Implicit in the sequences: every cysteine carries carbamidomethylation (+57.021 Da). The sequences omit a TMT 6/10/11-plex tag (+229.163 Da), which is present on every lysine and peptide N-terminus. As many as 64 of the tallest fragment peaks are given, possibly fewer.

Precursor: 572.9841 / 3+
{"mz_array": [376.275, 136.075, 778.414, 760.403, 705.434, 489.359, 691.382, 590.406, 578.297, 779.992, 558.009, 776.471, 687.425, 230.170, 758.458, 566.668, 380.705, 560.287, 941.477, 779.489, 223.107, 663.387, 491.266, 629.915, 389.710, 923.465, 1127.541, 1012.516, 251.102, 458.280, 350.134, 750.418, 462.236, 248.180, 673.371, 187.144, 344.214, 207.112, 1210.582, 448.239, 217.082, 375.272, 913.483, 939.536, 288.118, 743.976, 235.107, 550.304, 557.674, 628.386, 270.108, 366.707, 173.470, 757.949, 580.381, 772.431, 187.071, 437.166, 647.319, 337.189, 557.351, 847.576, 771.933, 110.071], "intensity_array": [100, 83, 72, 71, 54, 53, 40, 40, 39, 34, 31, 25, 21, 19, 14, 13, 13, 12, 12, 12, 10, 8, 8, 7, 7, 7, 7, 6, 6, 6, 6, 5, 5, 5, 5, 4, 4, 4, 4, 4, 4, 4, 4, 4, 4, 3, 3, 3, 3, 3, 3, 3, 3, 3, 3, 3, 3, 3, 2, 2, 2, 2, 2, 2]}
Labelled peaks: 376.28 = y1 | 489.36 = y2 | 590.41 = y3 | 705.43 = y4 | 776.47 = y5 | 939.54 = y6 | 491.27 = b3 | 578.30 = b4 | 691.38 = b5 | 778.41 = b6 | 941.48 = b7 | 1012.52 = b8 | 1127.54 = b9 | 687.43 = y4-H2O | 344.21 = y4-H2O^2+ | 758.46 = y5-H2O | 560.29 = b4-H2O | 673.37 = b5-H2O | 760.40 = b6-H2O | 923.47 = b7-H2O | 1210.58 = b10-H2O | 550.30 = a4 | 663.39 = a5 | 750.42 = a6 | 913.48 = a7 | 187.07 = internal AD | 207.11 = internal YA-CO | 217.08 = internal DT | 223.11 = internal SY-CO | 235.11 = internal YA | 251.10 = internal SY | 270.11 = internal ADT-H2O | 288.12 = internal ADT | 350.13 = internal YAD | 437.17 = internal SYAD | 136.08 = immonium Y | 230.17 = cleaved tag
Ranked matches:
1. SSSSLSYADTIK (confidence 99%)
Modified residues: only the fixed ones
Formula: C69[13C]8H127N15[15N]2O26
Monoisotopic mass: 1715.9347 Da
Explained intensity: 81%
From protein: Succinate--CoA ligase [ADP-forming] subunit alpha, mitochondrial (CTHT_0068800, G0SH58)
Protein positions: 25-36
Observed mass: 1715.930 Da
Residues the ladder does not order: S1-S3

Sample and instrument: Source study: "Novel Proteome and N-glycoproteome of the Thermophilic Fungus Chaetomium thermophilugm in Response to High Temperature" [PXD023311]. The biological material was derived from Thermochaetoides thermophila. Mycelium ground in liquid nitrogen, phenol extraction, trypsin digestion, TMT-10plex labelling, high-pH reversed-phase fractionation; HILIC glycopeptide enrichment with PNGase F deglycosylation; nanoLC-MS/MS data-dependent acquisition on Orbitrap. The sample: strain: CGMCC 3.17990; material: mycelium; medium: CCM medium; time: 3 days growth; temperature: 30, 50 and 55 °C mixed in one TMT set; fraction: 3. The digest was prepared with trypsin. The instrument was Q Exactive Plus, and the fragmentation method was HCD.